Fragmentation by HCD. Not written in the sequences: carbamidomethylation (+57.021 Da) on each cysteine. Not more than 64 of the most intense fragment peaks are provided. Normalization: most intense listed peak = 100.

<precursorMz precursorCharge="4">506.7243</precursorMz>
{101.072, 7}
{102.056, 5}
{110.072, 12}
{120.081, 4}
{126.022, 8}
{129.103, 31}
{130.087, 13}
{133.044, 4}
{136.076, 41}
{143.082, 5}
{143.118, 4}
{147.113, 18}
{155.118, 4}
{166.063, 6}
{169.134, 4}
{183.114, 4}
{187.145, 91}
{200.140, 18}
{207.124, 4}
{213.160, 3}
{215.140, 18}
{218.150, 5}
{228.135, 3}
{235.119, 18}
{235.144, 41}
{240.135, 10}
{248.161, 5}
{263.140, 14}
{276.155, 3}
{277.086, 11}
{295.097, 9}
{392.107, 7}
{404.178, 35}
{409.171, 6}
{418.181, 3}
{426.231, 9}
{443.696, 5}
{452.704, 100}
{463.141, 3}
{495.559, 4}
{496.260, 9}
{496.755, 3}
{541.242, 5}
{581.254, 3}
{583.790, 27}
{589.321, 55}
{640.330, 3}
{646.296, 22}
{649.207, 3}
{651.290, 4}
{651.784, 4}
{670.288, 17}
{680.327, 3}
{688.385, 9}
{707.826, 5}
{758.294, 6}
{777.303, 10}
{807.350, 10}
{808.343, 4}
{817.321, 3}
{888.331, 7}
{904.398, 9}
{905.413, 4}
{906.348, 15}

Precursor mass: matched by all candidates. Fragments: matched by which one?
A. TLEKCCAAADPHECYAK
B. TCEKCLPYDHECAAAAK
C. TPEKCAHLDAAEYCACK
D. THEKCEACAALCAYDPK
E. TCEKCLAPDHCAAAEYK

The answer is TLEKCCAAADPHECYAK, option A. Matched ions (b and y): 10 for A, 2 for B, 1 for C, 2 for D and 2 for E.

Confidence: secure, 99%
Ions assigned:
m/z 147.113: y1
m/z 218.150: y2
m/z 541.242: y4
m/z 670.288: y5
m/z 807.350: y6
m/z 404.178: y6^2
m/z 904.398: y7
m/z 452.704: y7^2
m/z 581.254: y10^2
m/z 215.140: b2
m/z 129.103: y1-H2O
m/z 130.087: y1-NH3
m/z 200.140: y2-H2O
m/z 443.696: y7-H2O^2
m/z 187.145: a2
m/z 143.082: internal AA
m/z 207.124: internal PH-CO
m/z 235.119: internal PH
m/z 392.107: internal CCA
m/z 463.141: internal CCAA
m/z 758.294: internal PHECYA
m/z 102.056: imm E
m/z 110.072: imm H
m/z 133.044: imm C(cam)
m/z 136.076: imm Y